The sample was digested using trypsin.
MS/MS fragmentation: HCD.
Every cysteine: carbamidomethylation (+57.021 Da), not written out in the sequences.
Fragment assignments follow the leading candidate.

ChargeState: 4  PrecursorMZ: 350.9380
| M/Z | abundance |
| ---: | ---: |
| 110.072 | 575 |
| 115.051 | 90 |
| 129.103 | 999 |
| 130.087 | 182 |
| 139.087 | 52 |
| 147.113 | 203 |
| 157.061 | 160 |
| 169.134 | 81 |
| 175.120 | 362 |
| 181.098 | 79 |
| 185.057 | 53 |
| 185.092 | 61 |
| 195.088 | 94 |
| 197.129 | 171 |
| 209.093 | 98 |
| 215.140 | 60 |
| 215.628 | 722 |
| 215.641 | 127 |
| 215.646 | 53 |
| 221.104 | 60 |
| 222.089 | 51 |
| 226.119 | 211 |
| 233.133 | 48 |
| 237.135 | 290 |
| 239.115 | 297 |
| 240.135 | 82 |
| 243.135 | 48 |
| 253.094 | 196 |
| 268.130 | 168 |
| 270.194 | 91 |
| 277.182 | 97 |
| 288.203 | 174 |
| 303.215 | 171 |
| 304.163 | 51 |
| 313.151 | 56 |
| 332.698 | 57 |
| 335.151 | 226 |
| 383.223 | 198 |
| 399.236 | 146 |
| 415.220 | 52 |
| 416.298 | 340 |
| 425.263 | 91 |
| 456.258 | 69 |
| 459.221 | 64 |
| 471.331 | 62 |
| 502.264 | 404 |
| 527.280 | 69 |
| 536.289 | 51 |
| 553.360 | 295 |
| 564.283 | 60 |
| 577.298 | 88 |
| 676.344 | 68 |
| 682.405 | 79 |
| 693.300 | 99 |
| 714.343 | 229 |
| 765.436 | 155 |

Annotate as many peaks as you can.
147.113 (y1 +K); 303.215 (y2 +R); 416.298 (y3 +I); 553.360 (y4 +H); 277.182 (y4²⁺); 682.405 (y5 +E); 415.220 (y6²⁺ +M(ox)); 536.289 (y8²⁺ +EI); 459.221 (b4); 129.103 (y1-H2O); 130.087 (y1-NH3); 332.698 (y5-H2O²⁺); 765.436 (y6-CH4SO); 383.223 (y6-CH4SO²⁺); 527.280 (y8-H2O²⁺); 185.057 (b2-NH3); 313.151 (b3-NH3); 110.072 (Imm-H)

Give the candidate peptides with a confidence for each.
SNKEIM(ox)EHIRK (very strong, 99%)

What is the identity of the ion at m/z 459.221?
The peak at m/z 459.221 is the ion b4, which here means the first 4 residues (SNKE), charge 1+.

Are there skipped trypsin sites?
Cleavage did not occur after K3 and R10; the total is 2.